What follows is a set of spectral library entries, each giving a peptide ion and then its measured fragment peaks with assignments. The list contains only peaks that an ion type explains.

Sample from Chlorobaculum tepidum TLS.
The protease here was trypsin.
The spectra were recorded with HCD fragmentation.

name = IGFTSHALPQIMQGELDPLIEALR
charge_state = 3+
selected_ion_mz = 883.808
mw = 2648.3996
No. | m/z (Th) | relative abundance | ion
---: | ---: | ---: | ---:
1 | 183.149 | 56 | int LP-CO
2 | 211.144 | 77 | int LP
3 | 226.118 | 186 | int PQ
4 | 260.106 | 64 | int MQ
5 | 288.203 | 26 | y2+
6 | 300.154 | 25 | int GEL
7 | 315.129 | 36 | int QGE
8 | 324.228 | 30 | int PLI
9 | 326.171 | 28 | int LDP
10 | 339.202 | 66 | int LPQ
11 | 359.240 | 82 | y3+
12 | 453.271 | 26 | int PLIE
13 | 488.282 | 71 | y4+
14 | 526.779 | 68 | b10++
15 | 583.322 | 27 | b11++
16 | 601.366 | 55 | y5+
17 | 643.320 | 37 | b6+
18 | 686.361 | 64 | a7+
19 | 696.345 | 29 | b7-H2O+
20 | 714.356 | 255 | b7+
21 | 714.448 | 37 | y6+
22 | 794.476 | 28 | y7-NH3+
23 | 799.447 | 61 | a8+
24 | 809.432 | 41 | b8-H2O+
25 | 811.503 | 999 | y7+
26 | 827.440 | 419 | b8+
27 | 926.529 | 152 | y8+
28 | 1039.613 | 117 | y9+
29 | 1052.552 | 238 | b10+
30 | 1165.633 | 79 | b11+
31 | 1168.655 | 56 | y10+
32 | 1225.676 | 225 | y11+
33 | 1296.677 | 35 | b12+
34 | 1336.710 | 55 | y12-NH3+
35 | 1353.733 | 79 | y12+
36 | 1484.775 | 48 | y13+
Est. probability: 0.99

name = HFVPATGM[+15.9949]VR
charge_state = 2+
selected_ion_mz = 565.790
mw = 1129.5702
No. | m/z (Th) | relative abundance | ion
---: | ---: | ---: | ---:
1 | 197.129 | 50 | int VP
2 | 257.140 | 470 | a2+
3 | 285.135 | 845 | b2+
4 | 366.193 | 803 | b3-H2O+
5 | 384.203 | 232 | b3+
6 | 414.247 | 45 | y4-CH4SO+
7 | 478.245 | 36 | y4+
8 | 533.793 | 74 | precursor-CH4SO++
9 | 579.291 | 36 | y5+
10 | 683.384 | 999 | y7-CH4SO+
11 | 747.381 | 634 | y7+
12 | 782.452 | 494 | y8-CH4SO+
13 | 846.449 | 308 | y8+
14 | 929.519 | 267 | y9-CH4SO+
15 | 993.518 | 150 | y9+
Est. probability: 0.99

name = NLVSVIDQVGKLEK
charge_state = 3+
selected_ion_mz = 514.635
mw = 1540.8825
No. | m/z (Th) | relative abundance | ion
---: | ---: | ---: | ---:
1 | 200.139 | 999 | a2+
2 | 228.134 | 245 | b2+
3 | 309.197 | 128 | b3-H2O+
4 | 327.204 | 100 | b3+
5 | 357.177 | 138 | int IDQ
6 | 574.355 | 226 | y5+
7 | 608.349 | 102 | y11++
8 | 657.888 | 100 | y12++
9 | 673.426 | 140 | y6+
10 | 801.486 | 149 | y7+
11 | 916.508 | 356 | y8+
12 | 1029.596 | 150 | y9+
Est. probability: 0.99

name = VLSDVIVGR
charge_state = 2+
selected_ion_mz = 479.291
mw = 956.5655
No. | m/z (Th) | relative abundance | ion
---: | ---: | ---: | ---:
1 | 185.165 | 470 | a2+
2 | 201.123 | 46 | int LS
3 | 213.160 | 164 | b2+
4 | 215.114 | 27 | y2-NH3+
5 | 232.140 | 49 | y2+
6 | 302.135 | 80 | int SDV
7 | 314.182 | 34 | y3-NH3+
8 | 331.208 | 65 | y3+
9 | 415.219 | 59 | b4+
10 | 444.293 | 173 | y4+
11 | 543.361 | 261 | y5+
12 | 658.388 | 127 | y6+
13 | 745.419 | 999 | y7+
14 | 858.503 | 145 | y8+
Est. probability: 0.99

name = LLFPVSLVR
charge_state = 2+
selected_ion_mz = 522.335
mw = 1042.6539
No. | m/z (Th) | relative abundance | ion
---: | ---: | ---: | ---:
1 | 197.128 | 49 | int PV
2 | 199.180 | 429 | a2+
3 | 217.133 | 49 | int FP-CO
4 | 227.175 | 370 | b2+
5 | 245.128 | 43 | int FP
6 | 274.187 | 16 | y2+
7 | 284.159 | 21 | int PVS
8 | 335.716 | 347 | y6++
9 | 374.244 | 17 | b3+
10 | 387.272 | 20 | y3+
11 | 409.250 | 127 | y7++
12 | 474.303 | 202 | y4+
13 | 573.371 | 190 | y5+
14 | 653.397 | 43 | y6-NH3+
15 | 670.424 | 999 | y6+
16 | 800.466 | 13 | y7-NH3+
17 | 817.491 | 491 | y7+
18 | 930.573 | 46 | y8+
Est. probability: 0.99

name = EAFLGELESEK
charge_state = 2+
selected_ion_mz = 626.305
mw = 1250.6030
No. | m/z (Th) | relative abundance | ion
---: | ---: | ---: | ---:
1 | 183.076 | 105 | b2-H2O+
2 | 201.087 | 275 | b2+
3 | 300.155 | 74 | int LGE
4 | 330.145 | 75 | b3-H2O+
5 | 348.155 | 109 | b3+
6 | 363.188 | 221 | y3+
7 | 492.228 | 125 | y4+
8 | 605.313 | 223 | y5+
9 | 791.378 | 999 | y7+
10 | 904.462 | 258 | y8+
11 | 1051.530 | 151 | y9+
Est. probability: 0.90